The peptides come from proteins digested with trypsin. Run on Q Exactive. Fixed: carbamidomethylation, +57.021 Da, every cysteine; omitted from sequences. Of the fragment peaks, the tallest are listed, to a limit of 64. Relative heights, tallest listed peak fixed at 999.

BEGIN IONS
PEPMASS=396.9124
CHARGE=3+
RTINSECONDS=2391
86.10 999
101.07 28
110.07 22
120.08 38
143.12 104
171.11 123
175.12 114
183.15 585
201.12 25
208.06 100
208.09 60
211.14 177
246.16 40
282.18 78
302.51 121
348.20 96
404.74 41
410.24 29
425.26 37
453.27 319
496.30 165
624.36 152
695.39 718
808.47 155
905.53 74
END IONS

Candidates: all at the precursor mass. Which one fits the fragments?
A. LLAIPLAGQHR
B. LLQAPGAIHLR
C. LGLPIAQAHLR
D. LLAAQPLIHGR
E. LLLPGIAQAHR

Pick C, LGLPIAQAHLR. The number of matched b and y ions is 1 for A, 2 for B, 11 for C, 1 for D and 3 for E.

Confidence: 0.99
Explained peaks: 86.10 (immonium L/I); 695.39 (y6); 183.15 (int. LP-CO); 453.27 (y8++); 211.14 (int. LP); 496.30 (y4); 808.47 (y7); 624.36 (y5); 171.11 (b2); 302.51 (y8+++); 175.12 (y1); 143.12 (a2); 348.20 (y6++); 282.18 (int. PIA); 905.53 (y8); 404.74 (y7++); 425.26 (y3); 410.24 (int. PIAQ); 101.07 (immonium Q); 110.07 (immonium H)